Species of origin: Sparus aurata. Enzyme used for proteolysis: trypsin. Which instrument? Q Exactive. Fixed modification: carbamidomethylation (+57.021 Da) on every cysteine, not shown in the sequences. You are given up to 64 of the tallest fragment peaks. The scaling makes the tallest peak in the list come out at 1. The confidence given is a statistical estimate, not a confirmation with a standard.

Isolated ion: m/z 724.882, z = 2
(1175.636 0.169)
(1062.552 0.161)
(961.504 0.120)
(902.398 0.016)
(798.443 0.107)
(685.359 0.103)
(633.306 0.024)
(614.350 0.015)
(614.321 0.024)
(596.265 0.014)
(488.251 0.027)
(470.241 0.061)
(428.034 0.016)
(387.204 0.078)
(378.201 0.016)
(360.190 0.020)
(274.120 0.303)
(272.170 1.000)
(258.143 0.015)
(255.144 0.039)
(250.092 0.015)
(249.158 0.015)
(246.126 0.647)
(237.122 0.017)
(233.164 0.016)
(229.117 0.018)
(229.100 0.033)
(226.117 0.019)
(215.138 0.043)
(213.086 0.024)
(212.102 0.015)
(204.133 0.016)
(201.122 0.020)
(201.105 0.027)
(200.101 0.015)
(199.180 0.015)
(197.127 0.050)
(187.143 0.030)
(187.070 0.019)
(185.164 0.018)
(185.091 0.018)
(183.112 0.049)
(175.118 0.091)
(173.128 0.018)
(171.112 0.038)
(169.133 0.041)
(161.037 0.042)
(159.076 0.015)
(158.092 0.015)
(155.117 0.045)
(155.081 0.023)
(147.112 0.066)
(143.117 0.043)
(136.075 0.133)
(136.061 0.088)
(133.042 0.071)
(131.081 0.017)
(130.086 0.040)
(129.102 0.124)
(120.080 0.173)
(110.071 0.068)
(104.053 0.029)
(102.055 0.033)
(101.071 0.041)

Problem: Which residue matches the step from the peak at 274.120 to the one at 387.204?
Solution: Difference 113.084, in line with leucine or isoleucine (L/I) (residue mass 113.084).

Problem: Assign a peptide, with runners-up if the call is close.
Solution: CILTYLAQVDPR
Certainty: high
Alternatives: none in contention

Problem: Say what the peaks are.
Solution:
  101.071 imm Q
  133.042 a1
  136.075 imm Y
  158.092 y1-NH3
  175.118 y1
  185.091 int DP-CO
  187.143 int LT-CO
  197.127 int LT-H2O
  200.101 int AQ
  213.086 int DP
  215.138 int LT
  246.126 a2
  255.144 y2-NH3
  272.170 y2
  274.120 b2
  360.190 int LTY-H2O
  378.201 int LTY
  387.204 b3
  470.241 b4-H2O
  488.251 b4
  614.321 y5
  633.306 b5-H2O
  685.359 y6
  798.443 y7
  961.504 y8
  1062.552 b9
  1175.636 y10

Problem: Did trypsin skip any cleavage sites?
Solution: Zero.